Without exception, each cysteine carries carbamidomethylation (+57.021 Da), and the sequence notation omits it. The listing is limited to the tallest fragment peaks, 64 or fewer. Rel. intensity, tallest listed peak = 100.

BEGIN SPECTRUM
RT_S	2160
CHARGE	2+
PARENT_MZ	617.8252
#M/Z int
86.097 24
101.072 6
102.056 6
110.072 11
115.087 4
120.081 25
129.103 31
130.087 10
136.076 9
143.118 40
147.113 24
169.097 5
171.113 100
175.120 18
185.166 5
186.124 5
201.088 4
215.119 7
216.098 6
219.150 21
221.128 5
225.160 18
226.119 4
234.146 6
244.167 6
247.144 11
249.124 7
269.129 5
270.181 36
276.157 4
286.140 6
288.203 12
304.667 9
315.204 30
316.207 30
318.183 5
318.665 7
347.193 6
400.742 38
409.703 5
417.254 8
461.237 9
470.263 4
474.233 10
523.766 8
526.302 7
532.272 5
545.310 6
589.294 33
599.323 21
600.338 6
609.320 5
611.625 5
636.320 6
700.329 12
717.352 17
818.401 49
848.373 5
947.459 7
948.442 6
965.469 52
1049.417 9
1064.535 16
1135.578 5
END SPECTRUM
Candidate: VAVFTQGANAEK 99%
Formula: C54H87N15O18
Mass error: +0.4 ppm
Matched intensity: 63%
Cleavages seen: 11 of 11
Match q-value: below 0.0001
Measured neutral mass: 1233.636 Da
Residues whose order the peaks leave open: none
Ion assignments:
| m/z | ion |
|---|---|
| 101.072 | imm(Q) |
| 102.056 | imm(E) |
| 120.081 | imm(F) |
| 129.103 | y1-H2O |
| 130.087 | y1-NH3 |
| 143.118 | a2 |
| 147.113 | y1 |
| 171.113 | b2 |
| 201.088 | int. AE |
| 219.150 | int. VF-CO |
| 221.128 | int. FT-CO |
| 247.144 | int. VF |
| 249.124 | int. FT |
| 270.181 | b3 |
| 276.157 | y2 |
| 318.183 | int. AVF |
| 347.193 | y3 |
| 409.703 | y8++ |
| 417.254 | b4 |
| 461.237 | y4 |
| 474.233 | y9-H2O++ |
| 523.766 | y10-H2O++ |
| 532.272 | y5 |
| 589.294 | y6 |
| 700.329 | y7-NH3 |
| 717.352 | y7 |
| 818.401 | y8 |
| 947.459 | y9-H2O |
| 948.442 | y9-NH3 |
| 965.469 | y9 |
| 1064.535 | y10 |
| 1135.578 | y11 |

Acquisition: Protein digestion was performed with trypsin. MS2 spectra: HCD, acquired on Q Exactive HF-X.